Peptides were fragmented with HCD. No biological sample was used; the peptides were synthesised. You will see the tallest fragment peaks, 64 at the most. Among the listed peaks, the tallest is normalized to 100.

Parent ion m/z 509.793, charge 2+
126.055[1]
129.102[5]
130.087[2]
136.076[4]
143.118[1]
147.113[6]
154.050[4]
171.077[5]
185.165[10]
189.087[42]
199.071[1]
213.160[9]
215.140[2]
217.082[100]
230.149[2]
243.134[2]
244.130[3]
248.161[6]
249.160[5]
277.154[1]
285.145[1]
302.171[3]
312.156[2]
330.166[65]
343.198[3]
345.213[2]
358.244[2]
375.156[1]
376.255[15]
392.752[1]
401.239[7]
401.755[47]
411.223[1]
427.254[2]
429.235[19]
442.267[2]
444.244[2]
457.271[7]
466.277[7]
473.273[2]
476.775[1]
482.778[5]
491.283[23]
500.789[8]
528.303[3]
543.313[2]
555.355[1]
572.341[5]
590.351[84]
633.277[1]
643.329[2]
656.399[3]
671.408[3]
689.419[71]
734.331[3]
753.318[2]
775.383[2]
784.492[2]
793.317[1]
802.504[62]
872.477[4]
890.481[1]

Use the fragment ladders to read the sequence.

Converting the precursor at m/z 509.793 (2+) to neutral mass gives 1017.571 Da.

y ladder from the C-terminus, baseline water + proton = 19.018:
y1 147.113: +128.095 = K
y2 248.161: +101.048 = T
y3 376.255: +128.094 = K
y4 491.283: +115.028 = D
y5 590.351: +99.068 = V
y6 689.419: +99.068 = V
y7 802.504: +113.085 = L/I
Remaining mass between the last y ion and MH+: 216.07 = tentatively D + T, or E + S, order unknown

b ladder as read from the N-terminus, with a proton (1.007) as the base:
b2 217.082: +216.075 = tentatively D + T, or E + S, order unknown
b3 330.166: +113.084 = L/I
b4 429.235: +99.069 = V
b5 528.303: +99.068 = V
b6 643.329: +115.026 = D
b8 872.477: +229.148 = tentatively K + T, order unknown
Going from the last b ion to the whole peptide (MH+ minus water): 128.09 = K

Together the steps give <gap 216.075>LVVDKTK, with each open stretch written as its mass. Mass does not tell L from I, so L stands for either.

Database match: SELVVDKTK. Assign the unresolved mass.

216.075 Da is SE, whose residues add up to 216.075.
The peptide's calculated mass is 1017.571 Da.

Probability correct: 99%
Explained peaks:
mz,ion
147.11,y1
248.16,y2
376.26,y3
491.28,y4
590.35,y5
689.42,y6
345.21,y6^2+
802.50,y7
401.76,y7^2+
466.28,y8^2+
217.08,b2
330.17,b3
429.24,b4
528.30,b5
643.33,b6
872.48,b8
129.10,y1-H2O
130.09,y1-NH3
230.15,y2-H2O
358.24,y3-H2O
473.27,y4-H2O
572.34,y5-H2O
671.41,y6-H2O
784.49,y7-H2O
392.75,y7-H2O^2+
457.27,y8-H2O^2+
199.07,b2-H2O
312.16,b3-H2O
411.22,b4-H2O
189.09,a2
302.17,a3
401.24,a4
500.79,parent-H2O^2+
185.17,internal LV-CO
213.16,internal LV
215.14,internal EL-CO
243.13,internal EL
244.13,internal DK
343.20,internal VDK
427.25,internal LVVD
442.27,internal VVDK
444.24,internal VDKT